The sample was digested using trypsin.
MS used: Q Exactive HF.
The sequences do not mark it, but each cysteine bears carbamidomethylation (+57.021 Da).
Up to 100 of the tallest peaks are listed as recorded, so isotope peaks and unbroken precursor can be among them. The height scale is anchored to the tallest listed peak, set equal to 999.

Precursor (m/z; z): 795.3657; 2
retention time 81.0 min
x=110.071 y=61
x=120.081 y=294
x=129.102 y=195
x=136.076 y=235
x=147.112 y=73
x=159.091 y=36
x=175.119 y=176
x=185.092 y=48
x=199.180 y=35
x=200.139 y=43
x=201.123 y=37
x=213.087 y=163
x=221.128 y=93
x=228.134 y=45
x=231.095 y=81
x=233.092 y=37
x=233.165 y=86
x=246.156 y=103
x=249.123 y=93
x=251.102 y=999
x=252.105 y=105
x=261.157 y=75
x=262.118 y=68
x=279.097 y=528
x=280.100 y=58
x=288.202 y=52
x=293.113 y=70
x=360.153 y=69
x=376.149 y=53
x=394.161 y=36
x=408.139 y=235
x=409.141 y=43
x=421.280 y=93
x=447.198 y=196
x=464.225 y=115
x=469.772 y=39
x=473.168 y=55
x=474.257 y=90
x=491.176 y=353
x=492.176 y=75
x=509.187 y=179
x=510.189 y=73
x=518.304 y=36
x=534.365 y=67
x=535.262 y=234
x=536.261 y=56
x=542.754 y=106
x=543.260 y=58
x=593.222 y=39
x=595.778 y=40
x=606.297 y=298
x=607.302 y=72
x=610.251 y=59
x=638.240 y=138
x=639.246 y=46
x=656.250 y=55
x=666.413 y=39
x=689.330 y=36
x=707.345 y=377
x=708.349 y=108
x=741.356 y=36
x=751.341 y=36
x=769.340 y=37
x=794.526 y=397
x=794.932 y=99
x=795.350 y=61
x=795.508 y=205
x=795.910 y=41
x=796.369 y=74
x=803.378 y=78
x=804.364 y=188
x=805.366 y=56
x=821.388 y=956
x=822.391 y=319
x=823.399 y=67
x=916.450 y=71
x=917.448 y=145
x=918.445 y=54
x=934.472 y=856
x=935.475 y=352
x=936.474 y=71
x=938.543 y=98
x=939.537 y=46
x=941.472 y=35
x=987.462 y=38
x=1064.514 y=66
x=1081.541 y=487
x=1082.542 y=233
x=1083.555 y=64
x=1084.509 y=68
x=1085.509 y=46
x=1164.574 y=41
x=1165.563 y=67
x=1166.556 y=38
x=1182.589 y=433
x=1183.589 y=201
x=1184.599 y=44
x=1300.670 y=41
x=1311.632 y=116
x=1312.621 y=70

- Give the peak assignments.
  y1 +R: 175.12
y2 +A: 246.16
y3 +W(+31.99): 464.23
y4 +A: 535.26
y5 +A: 606.30
y6 +T: 707.35
y7 +N: 821.39
y8 +L: 934.47
y9 +F: 1081.54
y10 +T: 1182.59
y11 +E: 1311.63
b2 +DY: 279.10
b3 +E: 408.14
b4 +T: 509.19
b5 +F: 656.25
b6 +L: 769.34
y3-NH3: 447.20
y6-H2O: 689.33
y7-H2O: 803.38
y7-NH3: 804.36
y8-NH3: 917.45
y9-NH3: 1064.51
y10-H2O: 1164.57
y10-NH3: 1165.56
b4-H2O: 491.18
b5-H2O: 638.24
a2: 251.10
internal LN-CO: 200.14
internal ET-H2O: 213.09
internal TF-CO: 221.13
internal LN: 228.13
internal ET: 231.10
internal FL-CO: 233.17
internal TF: 249.12
internal FL: 261.16
internal YE: 293.11
internal YET-H2O: 376.15
internal YET: 394.16
Imm-F: 120.08
Imm-Y: 136.08
Imm-W: 159.09
a2 M+1: 252.11
b2 M+1: 280.10
b3 M+1: 409.14
b4-H2O M+1: 492.18
b4 M+1: 510.19
y4 M+1: 536.26
y5 M+1: 607.30
b5-H2O M+1: 639.25
y6 M+1: 708.35
y7-NH3 M+1: 805.37
y7 M+1: 822.39
y7 M+2: 823.40
y8-NH3 M+1: 918.45
y8 M+1: 935.48
y8 M+2: 936.47
y9 M+1: 1082.54
y10-NH3 M+1: 1166.56
y10 M+1: 1183.59
y10 M+2: 1184.60

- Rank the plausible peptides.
  DYETFLNTAAW(+31.99)AR (very likely)